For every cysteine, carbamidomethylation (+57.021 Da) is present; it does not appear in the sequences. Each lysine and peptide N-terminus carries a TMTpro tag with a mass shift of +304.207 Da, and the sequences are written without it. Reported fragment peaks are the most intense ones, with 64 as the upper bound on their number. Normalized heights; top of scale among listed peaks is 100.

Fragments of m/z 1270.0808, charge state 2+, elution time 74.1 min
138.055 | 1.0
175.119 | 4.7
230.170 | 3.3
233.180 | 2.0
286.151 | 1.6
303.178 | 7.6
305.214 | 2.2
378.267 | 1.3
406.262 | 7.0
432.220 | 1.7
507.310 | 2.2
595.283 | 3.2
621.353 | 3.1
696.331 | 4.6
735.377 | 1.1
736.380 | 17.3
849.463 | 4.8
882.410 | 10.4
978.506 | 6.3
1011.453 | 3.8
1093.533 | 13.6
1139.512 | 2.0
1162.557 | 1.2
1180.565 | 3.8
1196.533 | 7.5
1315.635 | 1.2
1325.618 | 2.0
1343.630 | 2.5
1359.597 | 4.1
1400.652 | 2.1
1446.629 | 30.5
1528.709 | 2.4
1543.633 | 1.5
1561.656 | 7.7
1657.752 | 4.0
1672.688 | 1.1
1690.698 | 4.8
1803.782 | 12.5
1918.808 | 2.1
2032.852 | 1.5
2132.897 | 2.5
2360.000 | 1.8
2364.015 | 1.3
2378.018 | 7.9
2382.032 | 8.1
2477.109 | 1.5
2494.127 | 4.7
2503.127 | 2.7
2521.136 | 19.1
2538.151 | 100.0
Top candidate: TTNDLEDSYGQEWTYEQR
Confidence: 99%
Mods: only the fixed ones
Calculated mass: 2538.1471 Da
Bond coverage: 17 of 17
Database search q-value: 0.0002
What each peak is:
175.119,y1
286.151,y2-17
303.178,y2
305.214,cleaved tag
378.267,a1
406.262,b1
432.220,y3
507.310,b2
595.283,y4
621.353,b3
696.331,y5
736.380,b4
849.463,b5
882.410,y6
978.506,b6
1011.453,y7
1093.533,b7
1139.512,y8
1162.557,b8-18
1180.565,b8
1196.533,y9
1315.635,a9
1325.618,b9-18
1343.630,b9
1359.597,y10
1400.652,b10
1446.629,y11
1528.709,b11
1543.633,y12-18
1561.656,y12
1657.752,b12
1672.688,y13-18
1690.698,y13
1803.782,y14
1918.808,y15
2032.852,y16

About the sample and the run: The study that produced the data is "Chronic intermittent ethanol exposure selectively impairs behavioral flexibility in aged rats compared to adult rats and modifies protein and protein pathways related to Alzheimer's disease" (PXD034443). The biological source of the sample is Rattus norvegicus. The sample: material: hippocampus; time: young adult (8 weeks old at start); tmt mix: ethanol gavage and water gavage rats; fraction: 5. Proteins were digested with trypsin. Run on Q Exactive HF.